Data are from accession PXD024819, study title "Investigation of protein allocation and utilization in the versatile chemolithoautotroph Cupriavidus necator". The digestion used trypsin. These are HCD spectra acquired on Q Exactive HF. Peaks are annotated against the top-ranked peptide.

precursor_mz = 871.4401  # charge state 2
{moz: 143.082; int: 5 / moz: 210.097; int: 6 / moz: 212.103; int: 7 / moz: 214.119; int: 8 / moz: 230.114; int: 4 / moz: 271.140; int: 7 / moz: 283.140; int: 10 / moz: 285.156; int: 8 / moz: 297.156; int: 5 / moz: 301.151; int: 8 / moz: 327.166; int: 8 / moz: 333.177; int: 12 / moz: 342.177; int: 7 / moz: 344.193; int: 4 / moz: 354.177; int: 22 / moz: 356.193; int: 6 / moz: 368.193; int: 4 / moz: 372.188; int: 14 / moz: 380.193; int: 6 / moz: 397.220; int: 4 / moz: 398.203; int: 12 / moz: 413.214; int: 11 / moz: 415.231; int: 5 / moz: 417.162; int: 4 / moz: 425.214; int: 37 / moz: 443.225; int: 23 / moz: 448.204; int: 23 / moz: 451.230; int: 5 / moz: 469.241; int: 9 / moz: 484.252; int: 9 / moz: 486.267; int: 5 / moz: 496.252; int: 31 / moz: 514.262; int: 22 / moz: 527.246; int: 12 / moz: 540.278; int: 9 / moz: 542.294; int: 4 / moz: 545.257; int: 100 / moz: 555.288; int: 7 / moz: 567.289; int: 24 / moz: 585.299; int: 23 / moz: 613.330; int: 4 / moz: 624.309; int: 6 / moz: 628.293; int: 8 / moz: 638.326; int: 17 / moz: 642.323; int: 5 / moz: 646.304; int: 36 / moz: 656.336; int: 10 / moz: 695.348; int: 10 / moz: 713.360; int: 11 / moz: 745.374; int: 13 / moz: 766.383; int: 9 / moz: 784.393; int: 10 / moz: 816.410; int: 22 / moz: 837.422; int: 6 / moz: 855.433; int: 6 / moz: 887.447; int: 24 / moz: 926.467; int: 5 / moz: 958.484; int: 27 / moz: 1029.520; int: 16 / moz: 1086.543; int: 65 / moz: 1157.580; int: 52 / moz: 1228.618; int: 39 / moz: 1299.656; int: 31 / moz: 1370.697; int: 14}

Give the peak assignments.
143.082  b2
212.103  internal AGT-H2O
214.119  b3
230.114  internal AGT
271.140  b4
285.156  internal AAAA
301.151  internal AAGT
333.177  y3
344.193  a5
354.177  b5-H2O
372.188  b5
415.231  a6
425.214  b6-H2O
443.225  b6
448.204  y4
486.267  a7
496.252  b7-H2O
514.262  b7
527.246  y5-H2O
545.257  y5
567.289  b8-H2O
585.299  b8
628.293  y6-H2O
638.326  b9-H2O
646.304  y6
656.336  b9
695.348  b10-H2O
713.360  b10
745.374  y7
766.383  b11-H2O
784.393  b11
816.410  y8
837.422  b12-H2O
855.433  b12
887.447  y9
926.467  b13
958.484  y10
1029.520  y11
1086.543  y12
1157.580  y13
1228.618  y14
1299.656  y15
1370.697  y16

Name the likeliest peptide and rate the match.
AAAGTAAAAGAAAAVTPN[+0.9840]GEK
Probability: 98%

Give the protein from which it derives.
Hypothetical membrane associated protein (H16_A2637, Q0K8F2), residues 41 to 61.

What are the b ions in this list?
b2, b3, b4, b5, b6, b7, b8, b9, b10, b11, b12 and b13.

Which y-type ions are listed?
y3, y4, y5, y6, y7, y8, y9, y10, y11, y12, y13, y14, y15 and y16.